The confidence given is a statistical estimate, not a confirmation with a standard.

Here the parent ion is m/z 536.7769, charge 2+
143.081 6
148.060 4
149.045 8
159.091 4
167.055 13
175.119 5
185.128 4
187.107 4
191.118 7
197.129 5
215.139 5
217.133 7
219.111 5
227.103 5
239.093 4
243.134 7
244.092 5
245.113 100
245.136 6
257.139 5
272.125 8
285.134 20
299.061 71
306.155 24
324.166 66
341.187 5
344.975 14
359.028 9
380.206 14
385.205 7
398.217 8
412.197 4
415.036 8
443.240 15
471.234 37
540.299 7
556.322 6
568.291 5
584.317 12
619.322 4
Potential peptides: {"SVHFLPFPE": 0.99}
PTMs: none | Explained intensity: 56% | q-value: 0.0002 | Source protein: Isoleucine--tRNA ligase, cytoplasmic (MMYC01_202023, A0A175WCW8) | Organism: Madurella mycetomatis | Order not shown by the fragments: S1-V2
Matched peaks: y1 at 148.060, b2 at 187.107, y2-H2O at 227.103, y2 at 245.113, internal-HF-CO at 257.139, internal-HF at 285.134, b3-H2O at 306.155, b3 at 324.166, b6(2+) at 341.187, internal-HFL at 398.217, a4 at 443.240, b4 at 471.234, a5 at 556.322, b5 at 584.317

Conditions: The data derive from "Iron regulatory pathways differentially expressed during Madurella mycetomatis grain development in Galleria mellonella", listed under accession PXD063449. Biological source: Madurella mycetomatis. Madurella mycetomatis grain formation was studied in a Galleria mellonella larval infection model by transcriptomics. Sample details: strain: MM55; material: mycelia; treatment: iron limitation; time: 7 days; medium: iron-deplete yeast nitrogen base with glucose and glutamine, pH 6.5; extract: SDS lysate, FASP tryptic digest. The proteins underwent trypsin digestion. The instrument was Q Exactive, and the fragmentation method was HCD.